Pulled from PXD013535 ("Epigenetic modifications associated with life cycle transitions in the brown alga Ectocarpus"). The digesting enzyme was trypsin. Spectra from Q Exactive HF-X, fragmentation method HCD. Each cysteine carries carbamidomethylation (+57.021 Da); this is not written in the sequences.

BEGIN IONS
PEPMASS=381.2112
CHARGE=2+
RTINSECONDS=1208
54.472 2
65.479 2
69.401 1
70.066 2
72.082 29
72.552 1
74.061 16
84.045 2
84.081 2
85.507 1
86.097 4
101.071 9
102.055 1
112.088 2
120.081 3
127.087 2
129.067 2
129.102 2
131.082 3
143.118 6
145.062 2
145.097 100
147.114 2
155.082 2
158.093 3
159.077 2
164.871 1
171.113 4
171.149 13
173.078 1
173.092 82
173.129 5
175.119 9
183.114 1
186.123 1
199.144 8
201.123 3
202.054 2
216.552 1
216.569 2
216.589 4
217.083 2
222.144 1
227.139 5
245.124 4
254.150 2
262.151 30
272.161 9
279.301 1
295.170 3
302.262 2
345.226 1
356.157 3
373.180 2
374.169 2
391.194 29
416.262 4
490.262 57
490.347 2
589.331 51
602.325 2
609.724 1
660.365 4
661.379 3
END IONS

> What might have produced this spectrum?
TAVVESR
Conf.: confident, 99%

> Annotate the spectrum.
V immonium 72.082; a1 74.061; E-H2O immonium 84.045; E immonium 102.055; R-NH3 immonium 112.088; internal AV-CO 143.118; a2 145.097; b2-H2O 155.082; y1-NH3 158.093; internal AV 171.113; internal VV-CO 171.149; b2 173.092; y1 175.119; internal VV 199.144; internal ES 217.083; y2-NH3 245.124; b3-H2O 254.150; y2 262.151; b3 272.161; y5^2 295.170; y3-H2O 373.180; y3-NH3 374.169; y3 391.194; y4 490.262; y5 589.331; y6 660.365

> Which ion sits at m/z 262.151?
m/z 262.151: y2, the last 2 residues (SR), charge 1+.

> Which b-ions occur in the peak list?
b2 and b3.

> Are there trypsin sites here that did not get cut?
It has none.